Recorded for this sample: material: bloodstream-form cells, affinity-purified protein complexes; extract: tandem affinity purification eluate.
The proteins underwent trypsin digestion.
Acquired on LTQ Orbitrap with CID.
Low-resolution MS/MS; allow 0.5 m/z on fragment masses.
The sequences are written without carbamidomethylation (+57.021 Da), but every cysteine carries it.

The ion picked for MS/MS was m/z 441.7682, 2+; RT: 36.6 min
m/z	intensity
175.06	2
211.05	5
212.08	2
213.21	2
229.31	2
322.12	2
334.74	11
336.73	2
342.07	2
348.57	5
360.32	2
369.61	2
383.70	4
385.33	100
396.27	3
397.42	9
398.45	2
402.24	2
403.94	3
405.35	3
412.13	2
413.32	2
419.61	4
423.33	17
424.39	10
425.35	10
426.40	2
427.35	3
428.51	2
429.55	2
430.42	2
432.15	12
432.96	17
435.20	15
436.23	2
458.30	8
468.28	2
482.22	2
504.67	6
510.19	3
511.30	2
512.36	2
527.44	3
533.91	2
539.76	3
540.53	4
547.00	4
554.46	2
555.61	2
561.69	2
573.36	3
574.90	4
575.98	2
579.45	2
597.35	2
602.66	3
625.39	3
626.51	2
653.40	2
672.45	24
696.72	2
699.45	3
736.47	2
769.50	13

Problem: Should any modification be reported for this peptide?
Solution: No, there is none to report.

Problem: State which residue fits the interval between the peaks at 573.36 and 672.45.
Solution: The observed gap, 99.09, agrees with the residue mass of valine (V), 99.07.

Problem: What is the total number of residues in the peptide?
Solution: It contains 8 residues.

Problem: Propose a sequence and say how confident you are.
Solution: IPVDPITK
Certainty: 0.98

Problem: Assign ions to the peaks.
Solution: 458.30 (y4); 573.36 (y5); 672.45 (y6); 769.50 (y7); 385.33 (y7++); 736.47 (b7); 432.96 (p-H2O++)

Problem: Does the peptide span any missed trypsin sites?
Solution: None were missed.

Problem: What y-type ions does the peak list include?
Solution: y4, y5, y6 and y7.